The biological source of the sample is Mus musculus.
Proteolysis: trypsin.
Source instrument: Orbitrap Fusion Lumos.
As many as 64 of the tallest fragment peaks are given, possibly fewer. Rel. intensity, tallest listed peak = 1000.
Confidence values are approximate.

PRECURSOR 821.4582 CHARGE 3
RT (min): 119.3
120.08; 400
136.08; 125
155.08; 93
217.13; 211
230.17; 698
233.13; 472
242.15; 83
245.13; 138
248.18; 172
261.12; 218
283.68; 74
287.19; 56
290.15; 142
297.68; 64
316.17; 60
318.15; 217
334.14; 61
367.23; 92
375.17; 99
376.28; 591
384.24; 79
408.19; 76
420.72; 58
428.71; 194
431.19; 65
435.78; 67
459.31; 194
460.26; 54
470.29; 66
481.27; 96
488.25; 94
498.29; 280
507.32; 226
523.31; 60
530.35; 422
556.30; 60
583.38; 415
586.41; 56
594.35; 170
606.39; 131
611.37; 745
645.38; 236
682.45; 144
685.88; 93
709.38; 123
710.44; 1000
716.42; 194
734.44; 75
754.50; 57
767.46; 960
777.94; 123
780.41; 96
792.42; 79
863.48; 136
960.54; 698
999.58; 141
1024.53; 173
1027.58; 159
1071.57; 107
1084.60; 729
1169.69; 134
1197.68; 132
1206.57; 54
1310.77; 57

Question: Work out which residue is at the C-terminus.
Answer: The residue is lysine (K).

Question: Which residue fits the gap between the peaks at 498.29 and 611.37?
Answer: Spacing 113.08 -> leucine or isoleucine (L/I), residue mass 113.08.

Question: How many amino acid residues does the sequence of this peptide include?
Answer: The peptide is 19 residues long.

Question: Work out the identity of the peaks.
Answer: 376.28: y1 +K[TMT6plex], 523.31: y2 +M[Oxidation], 594.35: y3 +A, 297.68: y3(2+), 709.38: y4 +D, 780.41: y5 +A, 1024.53: y7 +PF, 287.19: b1 +[TMT6plex]-G, 498.29: b3 +PN, 611.37: b4 +I, 710.44: b5 +V, 767.46: b6 +G, 1027.58: b8 +PY, 1084.60: b9 +G, 1197.68: b10 +I, 1310.77: b11 +L, 459.31: y2-CH4SO, 530.35: y3-CH4SO, 645.38: y4-CH4SO, 716.42: y5-CH4SO, 863.48: y6-CH4SO, 960.54: y7-CH4SO, 470.29: a3, 583.38: a4, 682.45: a5, 999.58: a8, 1169.69: a10, 155.08: internal GP, 217.13: internal PF-CO, 233.13: internal PY-CO, 242.15: internal LQ, 245.13: internal PF, 261.12: internal PY, 316.17: internal PFA, 318.15: internal GPY, 334.14: internal FAD, 375.17: internal GPYG, 431.19: internal PFAD, 120.08: imm(F), 136.08: imm(Y), 230.17: intact tag

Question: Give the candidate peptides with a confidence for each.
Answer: [TMT6plex]-GPNIVGPYGILQPFADAM[Oxidation]K[TMT6plex] - confident, 99%

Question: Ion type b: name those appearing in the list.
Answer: b1, b3, b4, b5, b6, b8, b9, b10 and b11.

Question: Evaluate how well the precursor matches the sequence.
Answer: The expected m/z is 821.4554, making the error +3.4 ppm.

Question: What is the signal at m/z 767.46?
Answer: Ion: b6. m/z: 767.46. Corresponds to the first 6 residues (GPNIVG), charge 1+.

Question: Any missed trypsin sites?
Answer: No site was missed.